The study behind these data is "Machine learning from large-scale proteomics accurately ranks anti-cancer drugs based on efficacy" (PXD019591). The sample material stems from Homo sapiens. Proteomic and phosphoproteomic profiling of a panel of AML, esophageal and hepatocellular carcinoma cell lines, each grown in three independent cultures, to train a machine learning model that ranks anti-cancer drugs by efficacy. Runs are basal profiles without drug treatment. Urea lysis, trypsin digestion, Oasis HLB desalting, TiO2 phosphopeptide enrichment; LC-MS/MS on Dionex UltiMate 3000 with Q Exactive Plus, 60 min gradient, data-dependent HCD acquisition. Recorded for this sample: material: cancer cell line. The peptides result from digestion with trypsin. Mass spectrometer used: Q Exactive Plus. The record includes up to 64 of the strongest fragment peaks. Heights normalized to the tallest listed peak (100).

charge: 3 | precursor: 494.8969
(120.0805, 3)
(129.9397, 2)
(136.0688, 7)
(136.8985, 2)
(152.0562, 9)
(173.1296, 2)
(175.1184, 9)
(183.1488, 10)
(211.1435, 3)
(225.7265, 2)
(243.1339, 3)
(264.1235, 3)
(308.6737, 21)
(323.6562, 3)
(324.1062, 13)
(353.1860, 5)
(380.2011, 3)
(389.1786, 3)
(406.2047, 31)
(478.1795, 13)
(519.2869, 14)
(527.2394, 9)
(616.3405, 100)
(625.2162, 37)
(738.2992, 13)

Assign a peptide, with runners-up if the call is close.
RS[+79.9663]PGM[+15.9949]LEPLGSSR
Chance of being right: 99%

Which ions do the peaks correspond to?
- 175.1184: y1+
- 406.2047: y4+
- 519.2869: y5+
- 616.3405: y6+
- 308.6737: y6++
- 324.1062: b2+
- 478.1795: b4+
- 625.2162: b5+
- 738.2992: b6+
- 389.1786: y4-NH3+
- 380.2011: b4-H3PO4+
- 527.2394: b5-H3PO4+
- 264.1235: b5-H3PO4++
- 183.1488: internal PL-CO
- 211.1435: internal PL
- 243.1339: internal LE

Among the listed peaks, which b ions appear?
b2, b4, b5 and b6.

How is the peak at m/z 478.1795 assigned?
Ion b4+ is the peak at m/z 478.1795: the first 4 residues (RSPG), charge 1+.

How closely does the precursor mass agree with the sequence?
The calculated m/z equals 494.8972; accordingly, the error equals -0.6 ppm.

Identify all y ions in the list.
y1, y4, y5 and y6.